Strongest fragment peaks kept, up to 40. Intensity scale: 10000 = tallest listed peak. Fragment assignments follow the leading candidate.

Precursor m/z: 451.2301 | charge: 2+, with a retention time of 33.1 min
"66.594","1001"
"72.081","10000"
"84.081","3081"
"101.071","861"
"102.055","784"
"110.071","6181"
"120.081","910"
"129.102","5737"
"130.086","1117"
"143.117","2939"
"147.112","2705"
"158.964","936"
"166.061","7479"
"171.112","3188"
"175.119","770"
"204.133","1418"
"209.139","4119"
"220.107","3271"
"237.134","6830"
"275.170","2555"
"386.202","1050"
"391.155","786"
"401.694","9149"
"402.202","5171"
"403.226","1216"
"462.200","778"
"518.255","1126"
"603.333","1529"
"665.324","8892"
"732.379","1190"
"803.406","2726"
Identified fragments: 72.081 = V immonium | 401.694 = y7(2+) | 665.324 = y6 | 237.134 = b2 | 110.071 = H immonium | 129.102 = y1-H2O | 209.139 = a2 | 84.081 = K-NH3 immonium | 147.112 = y1 | 275.170 = y3 | 204.133 = y2 | 403.226 = y4 | 518.255 = y5 | 130.086 = y1-NH3 | 386.202 = y4-NH3 | 120.081 = F immonium | 101.071 = Q immonium | 462.200 = FDQA internal
Plausible peptides:
#1 VHFDQAGK, secure
Modified residues: none
Formula: C40H60N12O12
Residues whose order the peaks leave open: none

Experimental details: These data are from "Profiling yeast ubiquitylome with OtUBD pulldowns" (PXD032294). The sample analysed here came from Saccharomyces cerevisiae. Recorded for this sample: material: whole cell lysate, affinity pulldown eluate; medium: YPD; time: mid-exponential phase. Cleaved with trypsin. Recorded on Q Exactive.